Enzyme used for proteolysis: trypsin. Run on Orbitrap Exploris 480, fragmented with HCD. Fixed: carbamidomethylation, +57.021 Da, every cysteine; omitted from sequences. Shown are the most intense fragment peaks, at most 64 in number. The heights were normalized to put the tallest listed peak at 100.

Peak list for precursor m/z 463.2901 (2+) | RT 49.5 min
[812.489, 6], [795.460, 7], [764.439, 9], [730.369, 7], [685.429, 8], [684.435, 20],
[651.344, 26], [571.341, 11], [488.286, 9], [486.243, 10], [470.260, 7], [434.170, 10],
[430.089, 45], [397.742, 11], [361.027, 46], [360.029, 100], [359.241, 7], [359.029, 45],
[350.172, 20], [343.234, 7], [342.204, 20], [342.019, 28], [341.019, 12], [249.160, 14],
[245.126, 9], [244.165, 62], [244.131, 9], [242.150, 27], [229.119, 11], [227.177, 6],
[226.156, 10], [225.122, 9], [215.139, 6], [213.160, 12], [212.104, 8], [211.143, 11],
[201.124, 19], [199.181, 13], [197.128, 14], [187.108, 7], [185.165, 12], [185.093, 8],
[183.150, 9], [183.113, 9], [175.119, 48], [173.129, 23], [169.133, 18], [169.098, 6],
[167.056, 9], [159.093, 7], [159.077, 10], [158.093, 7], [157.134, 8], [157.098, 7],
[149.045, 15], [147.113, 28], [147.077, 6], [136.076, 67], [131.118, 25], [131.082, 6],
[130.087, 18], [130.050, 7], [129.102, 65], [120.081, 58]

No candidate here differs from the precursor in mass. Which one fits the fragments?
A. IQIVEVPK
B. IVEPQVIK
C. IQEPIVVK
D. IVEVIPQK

Answer: A (IQIVEVPK).

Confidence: high
Annotation: y1 = 147.11, y2 = 244.17, y3 = 343.23, y5 = 571.34, y6 = 684.44, y7 = 812.49, b2 = 242.15, y1-H2O = 129.10, y1-NH3 = 130.09, y2-H2O = 226.16, y7-NH3 = 795.46, y7-H2O++ = 397.74, b2-NH3 = 225.12